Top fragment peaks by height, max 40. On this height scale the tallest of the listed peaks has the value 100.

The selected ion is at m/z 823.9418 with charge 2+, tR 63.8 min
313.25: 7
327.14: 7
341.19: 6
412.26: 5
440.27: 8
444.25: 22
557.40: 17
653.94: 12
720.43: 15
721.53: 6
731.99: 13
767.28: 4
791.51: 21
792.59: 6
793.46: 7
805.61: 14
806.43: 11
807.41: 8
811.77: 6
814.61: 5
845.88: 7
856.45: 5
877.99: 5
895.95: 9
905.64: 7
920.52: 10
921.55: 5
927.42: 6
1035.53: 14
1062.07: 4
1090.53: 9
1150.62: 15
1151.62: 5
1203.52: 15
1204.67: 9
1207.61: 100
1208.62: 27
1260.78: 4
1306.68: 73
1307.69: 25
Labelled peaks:
y4: 444.25
y5 +I: 557.40
y6 +Y: 720.43
y7 +A: 791.51
y8 +E: 920.52
y9 +D: 1035.53
y10 +D: 1150.62
y11 +G: 1207.61
y12 +V: 1306.68
y12 2+: 653.94
y14 2+ +GV: 731.99
b4: 341.19
b5 +V: 440.27
b9: 856.45
b10 +A: 927.42
b11 +Y: 1090.53
b12 +I: 1203.52
b13 +G: 1260.78
a4: 313.25
a5: 412.26
y6 isotope: 721.53
y7 isotope: 792.59
y8 isotope: 921.55
y10 isotope: 1151.62
b12 isotope: 1204.67
y11 isotope: 1208.62
y12 isotope: 1307.69
Rank 1: IAGVVGDDEAYIGIVR
Probability correct: 0.99
PTMs: none
Chemical formula: C73H119N19O24
Error: +0.9 ppm
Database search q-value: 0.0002
Taxon: Haloferax volcanii
Observed mass: 1645.869 Da
Residues the ladder does not order: I1-A2, G3-V4, I14-R16

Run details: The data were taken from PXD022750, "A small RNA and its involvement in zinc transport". organism=Haloferax volcanii. Conditions of this sample: strain: H66; genotype: wild type; material: cells; extract: cytosolic fraction; medium: Hv-Ca medium with uracil; time: exponential phase (OD650 0.6-0.74). Proteins were proteolysed with trypsin. Data were collected with CID fragmentation on LTQ Orbitrap Velos. Fragment tolerance: 0.5 m/z.